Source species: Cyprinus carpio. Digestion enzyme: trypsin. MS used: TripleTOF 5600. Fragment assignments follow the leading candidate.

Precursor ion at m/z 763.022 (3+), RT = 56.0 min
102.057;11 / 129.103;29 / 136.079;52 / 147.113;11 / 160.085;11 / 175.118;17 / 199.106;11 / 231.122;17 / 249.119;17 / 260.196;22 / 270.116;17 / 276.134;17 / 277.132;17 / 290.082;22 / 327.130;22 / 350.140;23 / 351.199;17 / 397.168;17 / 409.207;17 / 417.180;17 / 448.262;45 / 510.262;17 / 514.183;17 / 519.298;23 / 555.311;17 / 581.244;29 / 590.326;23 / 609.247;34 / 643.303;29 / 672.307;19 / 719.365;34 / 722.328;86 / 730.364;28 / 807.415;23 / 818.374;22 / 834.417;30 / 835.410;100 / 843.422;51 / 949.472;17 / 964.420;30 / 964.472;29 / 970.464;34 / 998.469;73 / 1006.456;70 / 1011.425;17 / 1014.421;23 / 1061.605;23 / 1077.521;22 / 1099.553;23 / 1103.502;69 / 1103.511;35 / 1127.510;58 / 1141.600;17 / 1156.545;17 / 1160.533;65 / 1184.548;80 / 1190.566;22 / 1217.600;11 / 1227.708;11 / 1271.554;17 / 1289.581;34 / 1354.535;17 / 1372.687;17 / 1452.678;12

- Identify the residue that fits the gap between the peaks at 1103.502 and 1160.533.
  Measured gap 57.031 versus residue mass 57.021: a match to glycine (G).

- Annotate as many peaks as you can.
  129.103: y1-H2O, 147.113: y1, 260.196: y2, 290.082: C(cam)E internal, 327.130: GPGD internal, 409.207: b6-H2O(2+), 448.262: y4, 519.298: y5, 590.326: y6, 609.247: b4, 719.365: y7, 722.328: b5, 807.415: a6, 818.374: b6-NH3, 834.417: y8, 835.410: b6, 998.469: b7, 1006.456: y10, 1014.421: b18(2+), 1103.502: y11, 1127.510: b8, 1156.545: a9, 1160.533: y12, 1184.548: b9, 1271.554: y13-H2O, 1289.581: y13

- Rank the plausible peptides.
  YRC(cam)ELLYEGPGDDEAAMGIK, 0.99

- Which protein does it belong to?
  Eukaryotic translation elongation factor 2, like 2 (A0A8C1KSR6), residues 373 to 392; number of other genes with the same peptide: 23.

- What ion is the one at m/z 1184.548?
  Ion b9 is the peak at m/z 1184.548: the first 9 residues (YRCELLYEG), charge 1+.